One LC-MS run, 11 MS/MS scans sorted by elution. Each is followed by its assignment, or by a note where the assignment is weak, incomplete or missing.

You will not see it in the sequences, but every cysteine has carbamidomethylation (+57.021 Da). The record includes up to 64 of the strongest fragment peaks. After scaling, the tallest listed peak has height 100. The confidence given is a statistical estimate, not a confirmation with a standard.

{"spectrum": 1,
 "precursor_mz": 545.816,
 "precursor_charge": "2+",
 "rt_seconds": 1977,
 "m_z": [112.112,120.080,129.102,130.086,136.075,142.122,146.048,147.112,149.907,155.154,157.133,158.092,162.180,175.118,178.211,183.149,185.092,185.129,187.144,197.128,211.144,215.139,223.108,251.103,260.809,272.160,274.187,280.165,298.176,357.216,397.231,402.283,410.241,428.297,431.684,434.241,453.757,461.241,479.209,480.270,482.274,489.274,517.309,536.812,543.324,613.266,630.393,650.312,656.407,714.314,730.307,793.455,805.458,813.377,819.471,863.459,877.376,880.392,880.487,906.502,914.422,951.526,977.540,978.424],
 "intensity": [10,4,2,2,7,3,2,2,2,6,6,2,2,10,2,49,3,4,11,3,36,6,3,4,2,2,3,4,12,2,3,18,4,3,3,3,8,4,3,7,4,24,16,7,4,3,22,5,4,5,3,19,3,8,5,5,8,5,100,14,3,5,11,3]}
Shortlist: unassigned

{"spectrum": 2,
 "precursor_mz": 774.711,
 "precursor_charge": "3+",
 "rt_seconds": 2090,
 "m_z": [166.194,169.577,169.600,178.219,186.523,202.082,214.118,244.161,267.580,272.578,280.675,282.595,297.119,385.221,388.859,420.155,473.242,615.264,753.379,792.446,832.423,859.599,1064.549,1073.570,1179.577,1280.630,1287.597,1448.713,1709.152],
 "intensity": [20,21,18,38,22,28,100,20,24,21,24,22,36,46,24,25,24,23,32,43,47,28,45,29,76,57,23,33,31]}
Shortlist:
1. GGVLAM[+15.9949]ANSGPATN[+0.9840]GSQFFITHK - probable
Theoretical neutral mass: 2321.1110 Da
Assignments: 202.082 is internal NS, 214.118 is b3, 385.221 is y3, 420.155 is internal M[+15.9949]ANS, 753.379 is y14(2+), 792.446 is y6, 1064.549 is y9, 1179.577 is y10, 1280.630 is y11, 1448.713 is y13

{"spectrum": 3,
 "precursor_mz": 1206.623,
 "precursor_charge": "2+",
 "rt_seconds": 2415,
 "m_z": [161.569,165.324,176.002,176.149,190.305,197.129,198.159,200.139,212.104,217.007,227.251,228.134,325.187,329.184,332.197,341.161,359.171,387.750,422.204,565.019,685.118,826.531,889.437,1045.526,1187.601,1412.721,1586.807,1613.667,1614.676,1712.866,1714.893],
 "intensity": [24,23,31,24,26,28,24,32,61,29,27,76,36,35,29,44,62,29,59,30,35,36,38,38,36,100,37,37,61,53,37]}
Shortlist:
1. AWTINIGATAPQAAGVIHTDFEK isolated at M+1 - probable
Theoretical neutral mass: 2410.2281 Da
Assignments: 228.134 is internal AGV, 329.184 is internal TIN, 341.161 is b3-18, 359.171 is b3, 889.437 is y7, 1045.526 is y9, 1187.601 is y11, 1412.721 is y13, 1712.866 is y17

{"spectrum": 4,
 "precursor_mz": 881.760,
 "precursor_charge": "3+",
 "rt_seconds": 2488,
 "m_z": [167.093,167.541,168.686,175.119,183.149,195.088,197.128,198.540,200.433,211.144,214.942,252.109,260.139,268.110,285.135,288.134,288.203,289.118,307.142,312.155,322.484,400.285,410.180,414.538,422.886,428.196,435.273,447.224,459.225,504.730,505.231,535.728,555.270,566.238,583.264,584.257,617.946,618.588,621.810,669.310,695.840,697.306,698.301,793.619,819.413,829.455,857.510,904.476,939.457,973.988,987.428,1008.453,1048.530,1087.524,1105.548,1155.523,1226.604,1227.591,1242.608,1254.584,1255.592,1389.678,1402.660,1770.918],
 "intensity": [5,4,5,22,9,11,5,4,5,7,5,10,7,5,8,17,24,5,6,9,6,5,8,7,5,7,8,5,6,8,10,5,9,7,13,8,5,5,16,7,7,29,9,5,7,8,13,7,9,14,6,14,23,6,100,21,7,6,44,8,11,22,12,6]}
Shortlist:
1. [+26.0157]-FNTGHNPVDFVFHGGSGSTLEEIR - likely
Assignments: 167.093 is internal GH-28, 175.119 is y1, 195.088 is internal GH, 197.128 is internal PV, 252.109 is internal HN, 260.139 is a2, 285.135 is internal FH, 288.134 is b2, 288.203 is y2, 312.155 is internal PVD, 410.180 is internal NTGH, 428.196 is b4-18, 459.225 is internal PVDF, 504.730 is b9(2+), 505.231 is b9(2+)+i, 555.270 is a5, 566.238 is b5-17, 583.264 is b5, 621.810 is y12(2+), 669.310 is a6, 697.306 is b6, 904.476 is y8, 973.988 is y18(2+), 1008.453 is b9, 1048.530 is y10, 1105.548 is y11, 1155.523 is b10, 1226.604 is a11, 1242.608 is y12, 1254.584 is b11, 1255.592 is b11+i, 1389.678 is y13

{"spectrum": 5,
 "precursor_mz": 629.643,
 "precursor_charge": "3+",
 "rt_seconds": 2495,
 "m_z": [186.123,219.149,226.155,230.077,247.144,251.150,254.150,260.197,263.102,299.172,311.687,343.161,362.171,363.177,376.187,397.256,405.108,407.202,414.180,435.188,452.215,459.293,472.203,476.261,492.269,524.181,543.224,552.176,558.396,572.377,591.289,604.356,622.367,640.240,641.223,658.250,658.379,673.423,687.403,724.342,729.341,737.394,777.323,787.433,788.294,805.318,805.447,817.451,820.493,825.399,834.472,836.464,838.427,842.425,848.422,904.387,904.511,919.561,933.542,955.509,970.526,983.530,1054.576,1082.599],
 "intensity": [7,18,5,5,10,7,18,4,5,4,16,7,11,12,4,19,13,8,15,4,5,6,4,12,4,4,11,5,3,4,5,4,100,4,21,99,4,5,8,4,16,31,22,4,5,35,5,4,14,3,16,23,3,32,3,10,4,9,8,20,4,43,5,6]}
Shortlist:
1. [+26.0157]-INCEDFVFVDPQHLK - probable
Theoretical neutral mass: 1885.9033 Da
Assignments: 219.149 is internal FV-28, 226.155 is a2, 247.144 is internal FV, 251.150 is internal HL, 254.150 is b2, 260.197 is y2, 263.102 is internal DF, 311.687 is y5(2+), 362.171 is internal DFV, 363.177 is internal PQH, 397.256 is y3, 405.108 is internal CED, 414.180 is b3, 476.261 is internal PQHL, 492.269 is y8(2+), 543.224 is b4, 552.176 is internal CEDF, 622.367 is y5, 640.240 is b5-18, 641.223 is b5-17, 658.250 is b5, 737.394 is y6, 777.323 is a6, 788.294 is b6-17, 805.318 is b6, 836.464 is y7, 904.387 is b7, 983.530 is y8, 1082.599 is y9

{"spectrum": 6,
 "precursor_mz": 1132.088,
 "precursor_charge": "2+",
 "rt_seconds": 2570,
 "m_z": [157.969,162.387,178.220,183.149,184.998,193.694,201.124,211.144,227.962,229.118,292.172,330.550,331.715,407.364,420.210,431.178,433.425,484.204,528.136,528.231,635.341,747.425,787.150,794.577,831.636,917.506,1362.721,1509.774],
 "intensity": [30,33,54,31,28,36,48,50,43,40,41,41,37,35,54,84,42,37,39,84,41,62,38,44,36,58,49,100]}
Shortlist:
1. [+26.0157]-TTSDPIIFGDKVTDLTLSEGK - unlikely
Assignments: 201.124 is a2, 229.118 is b2, 420.210 is y4, 431.178 is b4, 528.231 is b5, 747.425 is y7, 1362.721 is y13, 1509.774 is y14

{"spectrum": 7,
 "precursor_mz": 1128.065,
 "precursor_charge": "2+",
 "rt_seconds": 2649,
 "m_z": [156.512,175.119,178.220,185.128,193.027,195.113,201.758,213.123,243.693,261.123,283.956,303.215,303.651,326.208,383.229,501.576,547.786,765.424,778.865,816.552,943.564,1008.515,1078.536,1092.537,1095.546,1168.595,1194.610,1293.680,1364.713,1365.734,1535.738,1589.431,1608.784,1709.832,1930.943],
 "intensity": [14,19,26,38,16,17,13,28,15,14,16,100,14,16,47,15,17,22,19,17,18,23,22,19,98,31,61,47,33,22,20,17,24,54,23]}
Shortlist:
1. [+42.0106]-GILGYTEDAVVSQDFISDKR - probable
Theoretical neutral mass: 2254.1117 Da
Assignments: 175.119 is y1, 185.128 is a2, 195.113 is b2-18, 213.123 is b2, 303.215 is y2, 326.208 is b3, 383.229 is b4, 765.424 is y6, 1008.515 is y8, 1095.546 is y9, 1194.610 is y10, 1293.680 is y11, 1364.713 is y12, 1608.784 is y14, 1709.832 is y15

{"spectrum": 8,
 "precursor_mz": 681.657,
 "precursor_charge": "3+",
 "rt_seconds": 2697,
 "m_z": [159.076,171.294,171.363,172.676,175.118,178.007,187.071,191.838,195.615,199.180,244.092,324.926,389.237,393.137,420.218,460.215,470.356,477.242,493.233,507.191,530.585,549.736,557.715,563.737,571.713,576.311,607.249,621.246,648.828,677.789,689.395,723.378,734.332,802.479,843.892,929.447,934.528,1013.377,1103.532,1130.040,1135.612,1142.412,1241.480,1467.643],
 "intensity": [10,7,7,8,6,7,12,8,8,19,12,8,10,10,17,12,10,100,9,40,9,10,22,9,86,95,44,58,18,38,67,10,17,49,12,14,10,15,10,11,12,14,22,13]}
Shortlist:
1. DAGLSTSDIDEVILVGGSTR with a calcium ion in place of two protons (+37.947 Da); the site is not settled - probable
Assignments: 159.076 is a2, 175.118 is y1, 187.071 is b2, 244.092 is b3, 420.218 is y4, 460.215 is y5-17, 477.242 is y5, 576.311 is y6, 689.395 is y7, 802.479 is y8, 843.892 is y16(2+), 1013.377 is b10, 1142.412 is b11, 1241.480 is b12, 1467.643 is b14

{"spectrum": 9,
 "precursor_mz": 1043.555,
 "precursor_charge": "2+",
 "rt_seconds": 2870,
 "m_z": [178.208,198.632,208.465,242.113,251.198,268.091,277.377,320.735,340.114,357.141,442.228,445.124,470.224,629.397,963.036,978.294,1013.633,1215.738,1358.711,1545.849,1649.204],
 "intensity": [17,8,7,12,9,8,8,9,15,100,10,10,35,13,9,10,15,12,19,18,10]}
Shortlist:
1. [+26.0157]-TNDLAGDGTTTATVLAQAIVK - possible
Assignments: 242.113 is b2, 340.114 is b3-17, 357.141 is b3, 442.228 is a4, 470.224 is b4, 629.397 is y6, 1013.633 is y10, 1215.738 is y12, 1545.849 is y16

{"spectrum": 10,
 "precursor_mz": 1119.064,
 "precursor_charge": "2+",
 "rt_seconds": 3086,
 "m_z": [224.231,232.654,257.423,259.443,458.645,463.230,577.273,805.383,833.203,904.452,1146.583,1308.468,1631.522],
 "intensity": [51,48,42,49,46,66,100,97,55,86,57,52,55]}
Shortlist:
1. [+26.0157]-LGEHNIDVLEGNEQFINAAK - unlikely
Assignments: 463.230 is b4, 577.273 is b5, 805.383 is b7, 904.452 is b8, 1146.583 is b10

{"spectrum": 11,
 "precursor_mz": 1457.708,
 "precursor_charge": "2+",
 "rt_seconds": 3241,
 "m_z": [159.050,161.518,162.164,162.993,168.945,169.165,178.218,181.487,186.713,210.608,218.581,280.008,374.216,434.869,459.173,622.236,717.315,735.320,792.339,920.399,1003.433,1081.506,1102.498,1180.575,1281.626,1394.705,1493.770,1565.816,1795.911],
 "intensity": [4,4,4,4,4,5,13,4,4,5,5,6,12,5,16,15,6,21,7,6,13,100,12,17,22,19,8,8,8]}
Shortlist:
1. [+42.0106]-TAEDYLGQTVTEAVITVPAYFNDAQR - possible
Assignments: 374.216 is y3, 459.173 is b4, 622.236 is b5, 717.315 is b6-18, 735.320 is b6, 792.339 is b7, 920.399 is b8, 1003.433 is b9-18, 1081.506 is y9, 1102.498 is b10-18, 1180.575 is y10, 1281.626 is y11, 1394.705 is y12, 1493.770 is y13

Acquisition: The sample derives from Flavobacterium johnsoniae UW101. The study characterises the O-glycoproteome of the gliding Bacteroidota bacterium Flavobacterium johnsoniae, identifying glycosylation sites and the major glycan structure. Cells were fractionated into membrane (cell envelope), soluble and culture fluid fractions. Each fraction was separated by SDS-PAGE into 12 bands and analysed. Conditions of this sample: strain: UW101; extract: SDS-PAGE gel bands, trypsin digest. Digestion: trypsin. Mass spectrometer used: Orbitrap Fusion Lumos.